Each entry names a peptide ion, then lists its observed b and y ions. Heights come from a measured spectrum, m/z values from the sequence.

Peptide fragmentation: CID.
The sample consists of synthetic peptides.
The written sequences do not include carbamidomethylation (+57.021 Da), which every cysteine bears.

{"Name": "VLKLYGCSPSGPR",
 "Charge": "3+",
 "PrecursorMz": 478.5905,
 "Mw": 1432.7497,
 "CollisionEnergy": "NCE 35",
 "MZ": [175.1190, 213.1598, 257.1426, 272.1717, 300.6586, 329.1932, 341.2547, 380.6740, 409.1847, 416.2252, 417.7307, 454.3388, 461.2468, 490.7164, 509.7731, 513.2780, 547.2584, 553.2892, 581.7999, 600.3100, 611.3058, 617.4021, 667.8479, 674.4236, 817.3621, 834.4542, 921.4863],
 "abundance": [1, 11, 44, 2, 13, 8, 2, 4, 6, 30, 9, 5, 25, 5, 2, 71, 7, 3, 2, 20, 100, 8, 22, 4, 1, 7, 14],
 "label": ["y1", "b2", "y5++", "y2", "y6++", "y3", "b3", "y7++", "y8++", "y4", "b7++", "b4", "b8++", "y9++", "b9++", "y5", "y10++", "b10++", "b11++", "y6", "y11++", "b5", "y12++", "b6", "y8", "b7", "b8"]}

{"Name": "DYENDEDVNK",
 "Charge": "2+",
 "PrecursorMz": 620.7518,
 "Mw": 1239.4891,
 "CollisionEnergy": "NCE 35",
 "MZ": [261.1557, 279.0975, 360.2242, 408.1401, 475.2511, 481.7067, 522.1830, 563.2384, 604.2937, 637.2100, 719.3206, 766.2526, 833.3635, 881.2795, 962.4061, 980.3480, 1094.3909],
 "abundance": [28, 32, 8, 22, 20, 16, 9, 9, 22, 11, 25, 10, 78, 8, 100, 30, 10],
 "label": ["y2", "b2", "y3", "b3", "y4", "y8++", "b4", "y9++", "y5", "b5", "y6", "b6", "y7", "b7", "y8", "b8", "b9"]}

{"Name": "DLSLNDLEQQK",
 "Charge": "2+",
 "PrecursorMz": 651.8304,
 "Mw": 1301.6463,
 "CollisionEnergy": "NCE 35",
 "MZ": [229.1183, 275.1714, 316.1503, 403.2299, 429.2344, 437.7169, 494.2589, 532.2725, 537.7749, 543.2773, 594.3170, 645.3566, 658.3043, 760.3835, 771.3883, 874.4265, 900.4309, 987.5106, 1028.4895, 1074.5426, 1156.5481],
 "abundance": [13, 8, 16, 27, 7, 3, 7, 47, 100, 12, 5, 15, 4, 37, 17, 98, 20, 28, 13, 52, 16],
 "label": ["b2", "y2", "b3", "y3", "b4", "y7++", "y8++", "y4", "y9++", "b5", "y10++", "y5", "b6", "y6", "b7", "y7", "b8", "y8", "b9", "y9", "b10"]}

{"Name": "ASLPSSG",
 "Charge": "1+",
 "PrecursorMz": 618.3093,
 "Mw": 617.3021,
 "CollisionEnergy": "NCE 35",
 "MZ": [250.1034, 272.1605, 347.1561, 369.2133, 456.2453, 460.2402, 543.2773],
 "abundance": [2, 1, 100, 1, 3, 12, 16],
 "label": ["y3", "b3", "y4", "b4", "b5", "y5", "b6"]}

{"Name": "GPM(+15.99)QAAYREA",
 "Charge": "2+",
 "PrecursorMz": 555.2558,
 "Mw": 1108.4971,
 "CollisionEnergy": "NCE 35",
 "MZ": [219.0975, 302.1169, 305.1532, 375.1987, 430.1755, 446.2107, 478.2187, 501.2126, 510.7320, 526.7451, 538.2620, 572.2497, 609.2991, 680.3362, 735.3130, 808.3948, 891.4141, 955.4302],
 "abundance": [3, 2, 1, 48, 20, 32, 23, 37, 60, 10, 72, 13, 100, 48, 21, 33, 22, 9],
 "label": ["y2", "b3", "y5++", "y3", "b4", "b8++", "y8++", "b5", "b9++", "y9++", "y4", "b6", "y5", "y6", "b7", "y7", "b8", "y8"]}

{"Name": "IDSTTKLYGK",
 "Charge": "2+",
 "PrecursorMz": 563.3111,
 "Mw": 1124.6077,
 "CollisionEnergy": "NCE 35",
 "MZ": [204.1343, 229.1183, 316.1503, 355.2158, 367.1976, 405.7396, 449.2556, 480.2816, 490.2584, 506.7691, 518.2457, 608.3766, 646.3406, 709.4243, 759.4247, 810.4720, 897.5040, 922.4880, 979.5095, 1012.5309],
 "abundance": [5, 9, 2, 1, 7, 2, 100, 7, 2, 41, 1, 6, 2, 12, 6, 8, 30, 10, 5, 8],
 "label": ["y2", "b2", "b3", "y6++", "y3", "y7++", "y8++", "y4", "b9++", "y9++", "b5", "y5", "b6", "y6", "b7", "y7", "y8", "b8", "b9", "y9"]}

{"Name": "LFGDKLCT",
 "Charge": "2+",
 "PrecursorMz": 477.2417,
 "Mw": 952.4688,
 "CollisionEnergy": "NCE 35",
 "MZ": [261.1598, 280.0962, 281.1552, 318.1812, 318.6547, 347.1654, 393.1802, 420.6996, 433.2082, 521.2752, 561.3031, 636.3021, 674.3872, 693.3236, 834.4178, 840.3920],
 "abundance": [84, 6, 2, 5, 2, 4, 5, 3, 5, 2, 3, 2, 4, 100, 2, 3],
 "label": ["b2", "y2", "b5++", "b3", "y5++", "y6++", "y3", "y7++", "b4", "y4", "b5", "y5", "b6", "y6", "b7", "y7"]}

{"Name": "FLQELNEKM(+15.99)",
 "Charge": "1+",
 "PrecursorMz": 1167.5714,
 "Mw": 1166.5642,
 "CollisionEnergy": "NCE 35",
 "MZ": [389.2183, 423.1908, 518.2609, 537.2337, 631.3450, 650.3178, 745.3879, 779.3604, 874.4305, 907.4189, 1002.5255, 1020.5031],
 "abundance": [5, 3, 18, 22, 28, 19, 20, 15, 100, 6, 42, 9],
 "label": ["b3", "y3", "b4", "y4", "b5", "y5", "b6", "y6", "b7", "y7", "b8", "y8"]}

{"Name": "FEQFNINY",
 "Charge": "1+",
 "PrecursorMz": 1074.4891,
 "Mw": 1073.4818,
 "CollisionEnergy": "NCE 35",
 "MZ": [405.1768, 523.2511, 552.2453, 666.2882, 670.3195, 779.3723, 798.3781, 893.4152, 927.4207],
 "abundance": [5, 3, 6, 14, 5, 100, 10, 37, 1],
 "label": ["b3", "y4", "b4", "b5", "y5", "b6", "y6", "b7", "y7"]}